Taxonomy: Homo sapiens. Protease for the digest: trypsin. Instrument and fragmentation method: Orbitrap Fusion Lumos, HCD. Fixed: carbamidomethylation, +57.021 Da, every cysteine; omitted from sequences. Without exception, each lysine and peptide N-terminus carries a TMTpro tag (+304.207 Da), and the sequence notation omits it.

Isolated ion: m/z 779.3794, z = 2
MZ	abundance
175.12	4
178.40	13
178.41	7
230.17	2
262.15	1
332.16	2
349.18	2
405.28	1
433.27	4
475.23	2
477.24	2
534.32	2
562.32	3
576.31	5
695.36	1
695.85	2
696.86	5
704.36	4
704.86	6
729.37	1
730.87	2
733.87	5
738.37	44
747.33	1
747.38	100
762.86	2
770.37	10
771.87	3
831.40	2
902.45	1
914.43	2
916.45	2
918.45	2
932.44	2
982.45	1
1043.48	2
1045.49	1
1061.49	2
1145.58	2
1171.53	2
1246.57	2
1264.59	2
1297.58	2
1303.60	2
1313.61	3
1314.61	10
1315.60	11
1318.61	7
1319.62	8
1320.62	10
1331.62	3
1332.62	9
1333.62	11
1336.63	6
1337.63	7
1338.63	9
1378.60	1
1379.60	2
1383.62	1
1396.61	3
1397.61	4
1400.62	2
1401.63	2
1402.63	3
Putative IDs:
#1 QEM[+31.9898]QEVQSSR (40%)
Ion assignments:
175.12: y_1
262.15: y_2
332.16: y_3-17
349.18: y_3
405.28: a_1
433.27: b_1
477.24: y_4
534.32: a_2
562.32: b_2
576.31: y_5
770.37: precursor-18(2+)
982.45: b_5